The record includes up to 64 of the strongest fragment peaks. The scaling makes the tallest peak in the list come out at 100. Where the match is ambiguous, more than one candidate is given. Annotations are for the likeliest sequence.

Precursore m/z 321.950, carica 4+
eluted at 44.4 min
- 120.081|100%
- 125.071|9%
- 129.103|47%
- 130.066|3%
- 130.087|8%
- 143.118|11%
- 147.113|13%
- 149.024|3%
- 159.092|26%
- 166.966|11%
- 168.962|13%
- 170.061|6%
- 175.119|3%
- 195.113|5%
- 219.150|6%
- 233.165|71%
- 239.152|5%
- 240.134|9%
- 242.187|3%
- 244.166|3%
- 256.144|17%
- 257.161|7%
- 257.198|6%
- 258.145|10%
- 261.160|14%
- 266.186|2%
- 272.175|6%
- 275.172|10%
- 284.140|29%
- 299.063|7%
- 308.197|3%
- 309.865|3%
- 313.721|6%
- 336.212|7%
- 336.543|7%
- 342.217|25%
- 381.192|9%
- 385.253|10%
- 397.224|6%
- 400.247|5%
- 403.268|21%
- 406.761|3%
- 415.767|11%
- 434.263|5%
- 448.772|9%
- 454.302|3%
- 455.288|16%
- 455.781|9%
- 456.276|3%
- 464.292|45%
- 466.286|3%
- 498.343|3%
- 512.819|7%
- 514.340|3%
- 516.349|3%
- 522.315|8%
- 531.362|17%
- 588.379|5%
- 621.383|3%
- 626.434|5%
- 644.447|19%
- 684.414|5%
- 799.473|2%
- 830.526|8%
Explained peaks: 147.113 -> y_1 +K, 275.172 -> y_2 +Q, 403.268 -> y_3 +K, 531.362 -> y_4 +K, 266.186 -> y_4(2+), 644.447 -> y_5 +L, 830.526 -> y_6 +W, 415.767 -> y_6(2+), 464.292 -> y_7(2+) +P, 309.865 -> y_7(3+), 512.819 -> y_8(2+) +P, 342.217 -> y_8(3+), 261.160 -> b_2 +FI, 129.103 -> y_1-H2O, 130.087 -> y_1-NH3, 257.161 -> y_2-H2O, 258.145 -> y_2-NH3, 385.253 -> y_3-H2O, 514.340 -> y_4-NH3, 455.781 -> y_7-NH3(2+), 233.165 -> a_2, 195.113 -> internal PP, 242.187 -> internal LK, 256.144 -> internal PW-CO, 257.198 -> internal KK, 284.140 -> internal PW, 308.197 -> internal IPP, 381.192 -> internal PPW, 397.224 -> internal PWL, 498.343 -> internal LKKQ, 120.081 -> imm F, 159.092 -> imm W
What it could be:
- FIPPWLKKQK, 0.90
Bond coverage: 8 of 9

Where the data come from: In terms of species, the sample is from Homo sapiens. Proteolysis: trypsin. Peptide fragmentation: HCD.